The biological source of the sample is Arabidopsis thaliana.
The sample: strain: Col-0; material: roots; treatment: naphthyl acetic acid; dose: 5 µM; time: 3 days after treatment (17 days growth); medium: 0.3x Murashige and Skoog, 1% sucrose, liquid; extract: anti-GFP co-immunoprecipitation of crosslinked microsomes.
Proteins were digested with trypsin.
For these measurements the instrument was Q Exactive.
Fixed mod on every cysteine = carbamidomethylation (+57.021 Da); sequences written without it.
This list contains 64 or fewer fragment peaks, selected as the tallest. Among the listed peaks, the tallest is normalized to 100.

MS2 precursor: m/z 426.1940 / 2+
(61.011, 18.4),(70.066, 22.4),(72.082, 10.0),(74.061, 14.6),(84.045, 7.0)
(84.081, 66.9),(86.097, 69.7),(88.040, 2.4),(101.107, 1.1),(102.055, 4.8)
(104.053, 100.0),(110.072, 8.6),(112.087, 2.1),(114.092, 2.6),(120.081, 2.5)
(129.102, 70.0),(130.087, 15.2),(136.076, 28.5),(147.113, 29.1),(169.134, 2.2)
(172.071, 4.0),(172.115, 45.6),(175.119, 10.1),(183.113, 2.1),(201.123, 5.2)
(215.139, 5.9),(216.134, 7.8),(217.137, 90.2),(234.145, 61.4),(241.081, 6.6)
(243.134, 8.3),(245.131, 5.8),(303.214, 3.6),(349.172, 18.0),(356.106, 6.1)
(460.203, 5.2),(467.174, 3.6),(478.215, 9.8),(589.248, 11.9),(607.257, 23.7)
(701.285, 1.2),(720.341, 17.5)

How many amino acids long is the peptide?
Its length is 7 residues.

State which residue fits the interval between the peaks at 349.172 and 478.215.
A difference of 129.043 is observed; it matches glutamate (E), residue mass 129.043.

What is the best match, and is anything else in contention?
1) MLEEDSK (near certain)

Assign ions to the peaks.
y1 147.113 | y2 234.145 | y3 349.172 | y4 478.215 | y5 607.257 | y6 720.341 | b2 245.131 | y1-H2O 129.102 | y1-NH3 130.087 | y2-H2O 216.134 | y4-H2O 460.203 | y5-H2O 589.248 | a2 217.137 | int. LE-CO 215.139 | int. LE 243.134 | imm E-H2O 84.045 | imm K-NH3 84.081 | imm L/I 86.097 | imm D 88.040 | imm K 101.107 | imm E 102.055 | imm M 104.053

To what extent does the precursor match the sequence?
The calculated m/z equals 426.1944; accordingly, the error equals -0.9 ppm.

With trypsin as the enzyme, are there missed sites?
None.